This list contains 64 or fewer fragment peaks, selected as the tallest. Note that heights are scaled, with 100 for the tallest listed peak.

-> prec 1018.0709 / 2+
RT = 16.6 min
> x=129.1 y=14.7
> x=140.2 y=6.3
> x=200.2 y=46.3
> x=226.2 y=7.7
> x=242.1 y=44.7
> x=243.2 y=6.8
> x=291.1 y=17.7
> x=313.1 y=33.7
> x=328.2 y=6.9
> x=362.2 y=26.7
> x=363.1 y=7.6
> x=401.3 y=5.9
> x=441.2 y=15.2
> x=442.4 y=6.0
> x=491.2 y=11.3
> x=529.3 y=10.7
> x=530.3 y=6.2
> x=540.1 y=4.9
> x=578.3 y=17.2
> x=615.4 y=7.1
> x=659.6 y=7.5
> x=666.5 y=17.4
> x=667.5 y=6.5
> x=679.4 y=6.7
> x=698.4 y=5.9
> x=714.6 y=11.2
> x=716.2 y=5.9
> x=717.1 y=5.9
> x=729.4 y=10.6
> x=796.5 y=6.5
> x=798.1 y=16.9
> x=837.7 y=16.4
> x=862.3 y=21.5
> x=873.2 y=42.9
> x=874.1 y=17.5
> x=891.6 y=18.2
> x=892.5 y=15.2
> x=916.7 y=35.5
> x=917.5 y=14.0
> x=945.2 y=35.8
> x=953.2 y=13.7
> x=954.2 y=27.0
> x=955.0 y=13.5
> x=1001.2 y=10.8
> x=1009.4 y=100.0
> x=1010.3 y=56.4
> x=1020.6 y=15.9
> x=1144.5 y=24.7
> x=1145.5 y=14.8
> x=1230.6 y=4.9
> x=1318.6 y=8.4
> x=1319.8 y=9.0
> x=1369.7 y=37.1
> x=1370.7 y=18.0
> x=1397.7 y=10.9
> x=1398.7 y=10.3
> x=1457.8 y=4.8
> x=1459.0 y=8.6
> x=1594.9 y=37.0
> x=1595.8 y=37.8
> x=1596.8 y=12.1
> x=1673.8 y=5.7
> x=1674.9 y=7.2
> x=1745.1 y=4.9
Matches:
- IQAKPKPKPNQNLSEASGK (confidence 99%)
Elemental formula: C88H151N27O28
Calculated monoisotopic mass: 2034.1222 Da
Intensity explained: 64%
Backbone bonds with an ion: 12 of 18
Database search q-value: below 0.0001
Protein: Synaptopodin (Synpo, Q8CC35)
Location: 692-710
Taxon: Mus musculus
Fragment annotation: y1-H2O+ at 129.1, b2+ at 242.1, y3+ at 291.1, b3+ at 313.1, y4+ at 362.2, y4+ 13C at 363.1, b4+ at 441.2, b4+ 13C at 442.4, y5+ at 491.2, y6+ at 578.3, b6+ at 666.5, b6+ 13C at 667.5, b13++ at 729.4, y15++ at 798.1, b15++ at 837.7, y16++ at 862.3, b16++ at 873.2, b8+ at 891.6, b17++ at 916.7, b18++ at 945.2, precursor-H2O++ at 1009.4, y11+ at 1144.5, y11+ 13C at 1145.5, b11+ at 1230.6, y13+ at 1369.7, y13+ 13C at 1370.7, b13+ at 1457.8, y15+ at 1594.9, y15+ 13C at 1595.8, b15+ at 1673.8, b15+ 13C at 1674.9, b16+ at 1745.1

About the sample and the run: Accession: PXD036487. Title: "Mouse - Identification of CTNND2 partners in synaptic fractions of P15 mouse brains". This sample is of Mus musculus origin. Sample conditions: strain: Swiss; material: brain synaptic membrane fraction; time: postnatal day 15. The protease here was trypsin. Data were collected with HCD fragmentation on Orbitrap Fusion. Fragments were measured at unit resolution, so match them within 0.5 m/z.